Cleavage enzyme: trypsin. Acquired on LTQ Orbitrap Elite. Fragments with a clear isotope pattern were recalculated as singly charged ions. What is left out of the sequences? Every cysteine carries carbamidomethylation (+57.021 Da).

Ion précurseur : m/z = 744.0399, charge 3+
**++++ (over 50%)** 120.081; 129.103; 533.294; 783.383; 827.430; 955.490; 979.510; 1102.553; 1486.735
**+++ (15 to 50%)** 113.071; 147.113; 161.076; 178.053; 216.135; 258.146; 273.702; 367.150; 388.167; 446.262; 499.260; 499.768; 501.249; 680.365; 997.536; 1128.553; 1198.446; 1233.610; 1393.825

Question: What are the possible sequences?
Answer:
- GMSKPPANITMFQFFSGIEK	very high

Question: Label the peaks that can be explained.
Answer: 147.113 (y1), 446.262 (y4), 533.294 (y5), 680.365 (y6), 827.430 (y7), 955.490 (y8), 1102.553 (y9), 1233.610 (y10), 501.249 (b5), 783.383 (b8), 499.260 (b10++), 1128.553 (b11), 129.103 (y1-H2O), 258.146 (y2-H2O), 979.510 (b10-H2O), 161.076 (a2), 216.135 (int. SK), 120.081 (imm(F))